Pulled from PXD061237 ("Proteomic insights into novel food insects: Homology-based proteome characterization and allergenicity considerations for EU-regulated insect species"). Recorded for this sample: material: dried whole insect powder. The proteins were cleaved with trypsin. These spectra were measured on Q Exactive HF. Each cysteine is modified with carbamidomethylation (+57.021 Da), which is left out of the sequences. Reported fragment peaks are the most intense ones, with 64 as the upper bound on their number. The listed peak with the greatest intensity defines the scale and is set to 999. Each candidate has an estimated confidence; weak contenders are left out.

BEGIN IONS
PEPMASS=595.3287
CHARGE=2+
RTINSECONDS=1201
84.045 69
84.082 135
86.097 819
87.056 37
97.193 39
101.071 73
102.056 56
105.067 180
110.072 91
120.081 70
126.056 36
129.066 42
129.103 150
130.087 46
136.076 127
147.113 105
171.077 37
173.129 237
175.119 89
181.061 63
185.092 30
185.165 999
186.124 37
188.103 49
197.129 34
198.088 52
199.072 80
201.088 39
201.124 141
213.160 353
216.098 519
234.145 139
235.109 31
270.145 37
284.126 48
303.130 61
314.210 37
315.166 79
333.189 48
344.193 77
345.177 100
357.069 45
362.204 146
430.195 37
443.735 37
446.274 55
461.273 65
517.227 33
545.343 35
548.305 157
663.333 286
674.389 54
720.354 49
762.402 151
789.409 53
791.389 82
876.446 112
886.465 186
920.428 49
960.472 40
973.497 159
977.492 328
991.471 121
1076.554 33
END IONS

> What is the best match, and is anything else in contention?
LVTNVDSVQSK (confidence 0.99)

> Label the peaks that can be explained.
* 185.17 = a2
* 86.10 = L/I immonium
* 216.10 = internal TN
* 213.16 = b2
* 977.49 = y9
* 663.33 = y6
* 173.13 = internal VT-CO
* 548.31 = y5
* 762.40 = y7
* 129.10 = y1-H2O
* 362.20 = y3
* 201.12 = internal VT
* 234.15 = y2
* 84.08 = K-NH3 immonium
* 876.45 = y8
* 147.11 = y1
* 345.18 = y3-NH3
* 315.17 = internal VTN
* 344.19 = y3-H2O
* 101.07 = Q immonium
* 84.05 = Q-NH3 immonium
* 461.27 = y4
* 198.09 = internal TN-H2O
* 188.10 = internal TN-CO
* 130.09 = y1-NH3
* 960.47 = y9-NH3
* 87.06 = N immonium
* 314.21 = b3
* 430.20 = internal TNVD
* 1076.55 = y10

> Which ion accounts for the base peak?
The ion a2 gives the peak at m/z 185.165; it corresponds to the first 2 residues (LV), charge 1+, minus CO.

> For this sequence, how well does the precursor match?
Using the theoretical m/z of 595.3248, one obtains an error of +6.6 ppm.